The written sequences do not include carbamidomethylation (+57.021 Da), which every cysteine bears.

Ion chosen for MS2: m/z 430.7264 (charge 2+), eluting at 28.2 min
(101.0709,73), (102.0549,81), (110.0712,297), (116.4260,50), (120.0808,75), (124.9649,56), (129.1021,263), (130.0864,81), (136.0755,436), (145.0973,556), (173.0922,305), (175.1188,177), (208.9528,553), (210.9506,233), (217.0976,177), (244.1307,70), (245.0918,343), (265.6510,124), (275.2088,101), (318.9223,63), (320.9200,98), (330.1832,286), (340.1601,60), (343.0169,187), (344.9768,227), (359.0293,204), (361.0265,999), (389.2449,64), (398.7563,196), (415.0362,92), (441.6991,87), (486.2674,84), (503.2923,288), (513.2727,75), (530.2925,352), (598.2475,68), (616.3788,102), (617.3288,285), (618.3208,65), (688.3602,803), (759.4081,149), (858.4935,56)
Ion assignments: Imm-E at 102.05; a2 at 145.10; b2 at 173.09; y1 at 175.12; b3 at 244.13; y4++ at 265.65; y4-NH3 at 513.27; y4 at 530.29; y5 at 617.33; y6 at 688.36; y7 at 759.41
Likeliest peptide: TAASP(ox)IER 70%; else anything else 30%
Precursor neutral mass: 859.438 Da

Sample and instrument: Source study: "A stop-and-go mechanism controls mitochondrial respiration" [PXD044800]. Biological source: Saccharomyces cerevisiae. Sample conditions: material: mitochondria. Enzymatic digestion was performed using trypsin. These spectra were measured on Orbitrap Exploris 480.